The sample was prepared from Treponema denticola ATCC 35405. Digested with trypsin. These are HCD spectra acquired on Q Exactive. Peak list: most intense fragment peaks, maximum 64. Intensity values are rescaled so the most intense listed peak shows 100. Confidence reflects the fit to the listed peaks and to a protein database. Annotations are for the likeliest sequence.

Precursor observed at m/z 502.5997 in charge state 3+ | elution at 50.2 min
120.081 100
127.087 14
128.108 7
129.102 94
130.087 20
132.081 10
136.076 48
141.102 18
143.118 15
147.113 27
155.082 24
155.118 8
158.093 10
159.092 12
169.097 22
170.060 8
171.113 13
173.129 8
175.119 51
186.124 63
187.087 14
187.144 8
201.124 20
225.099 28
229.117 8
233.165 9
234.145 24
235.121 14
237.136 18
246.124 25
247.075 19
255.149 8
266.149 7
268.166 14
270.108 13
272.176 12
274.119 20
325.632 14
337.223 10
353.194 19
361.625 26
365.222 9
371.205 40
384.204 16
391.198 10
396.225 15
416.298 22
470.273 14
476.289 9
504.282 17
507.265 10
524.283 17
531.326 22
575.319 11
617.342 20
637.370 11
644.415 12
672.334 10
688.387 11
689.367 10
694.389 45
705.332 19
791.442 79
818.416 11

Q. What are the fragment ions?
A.
120.081	Imm-F
129.102	y1-H2O
130.087	y1-NH3
147.113	y1
234.145	y2
353.194	y3-H2O
371.205	y3
384.204	int. FVH
391.198	b3
470.273	y4
476.289	a4
504.282	b4
575.319	b5
617.342	y5
672.334	b6-NH3
689.367	b6

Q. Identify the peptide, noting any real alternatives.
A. KFDIANEAFVHSK (confident, 99%)